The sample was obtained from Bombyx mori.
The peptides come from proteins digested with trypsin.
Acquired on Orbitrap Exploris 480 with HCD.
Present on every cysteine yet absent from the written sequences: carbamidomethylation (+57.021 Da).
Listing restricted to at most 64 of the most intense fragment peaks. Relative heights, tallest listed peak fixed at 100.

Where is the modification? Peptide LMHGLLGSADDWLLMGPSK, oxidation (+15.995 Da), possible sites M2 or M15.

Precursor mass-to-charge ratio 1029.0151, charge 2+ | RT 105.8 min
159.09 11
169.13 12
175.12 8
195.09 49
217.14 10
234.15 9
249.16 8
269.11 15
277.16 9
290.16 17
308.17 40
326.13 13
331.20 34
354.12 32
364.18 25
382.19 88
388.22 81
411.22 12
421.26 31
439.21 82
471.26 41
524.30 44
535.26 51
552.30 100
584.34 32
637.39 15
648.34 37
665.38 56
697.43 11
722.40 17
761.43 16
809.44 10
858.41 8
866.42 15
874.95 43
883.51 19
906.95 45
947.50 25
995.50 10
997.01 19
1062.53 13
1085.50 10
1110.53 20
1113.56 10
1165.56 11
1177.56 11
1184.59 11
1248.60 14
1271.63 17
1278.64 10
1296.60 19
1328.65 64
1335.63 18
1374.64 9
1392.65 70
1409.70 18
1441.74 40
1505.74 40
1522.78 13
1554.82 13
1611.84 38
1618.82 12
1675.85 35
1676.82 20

Placement on M15 fits b(3) at 382.19, b(4) at 439.21 and b(5) at 552.30; placement on M2 does not. Site: M15. Peptide: LMHGLLGSADDWLLM(ox)GPSK.

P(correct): 99%
Marked peaks: immonium W at 159.09; internal-HG at 195.09; a(2) at 217.14; y(2) at 234.15; internal-MH at 269.11; internal-HGL at 308.17; internal-MHG at 326.13; y(3) at 331.20; b(3)-H2O at 364.18; b(3) at 382.19; y(4) at 388.22; a(4) at 411.22; internal-HGLL at 421.26; b(4) at 439.21; y(5)-CH4SO at 471.26; a(5) at 524.30; y(5) at 535.26; b(5) at 552.30; y(6)-CH4SO at 584.34; y(6) at 648.34; b(6) at 665.38; b(7) at 722.40; y(7) at 761.43; b(8) at 809.44; y(17)-CH4SO²⁺ at 874.95; y(8)-CH4SO at 883.51; y(17)²⁺ at 906.95; y(8) at 947.50; b(10) at 995.50; precursor-CH4SO²⁺ at 997.01; y(9) at 1062.53; b(11) at 1110.53; y(10)-CH4SO at 1113.56; y(10) at 1177.56; y(11)-CH4SO at 1184.59; y(11) at 1248.60; y(12)-CH4SO at 1271.63; b(12) at 1296.60; y(13)-CH4SO at 1328.65; y(12) at 1335.63; y(13)-H2O at 1374.64; y(13) at 1392.65; b(13) at 1409.70; y(14)-CH4SO at 1441.74; y(14) at 1505.74; b(14) at 1522.78; y(15)-CH4SO at 1554.82; y(16)-CH4SO at 1611.84; y(15) at 1618.82; y(16) at 1675.85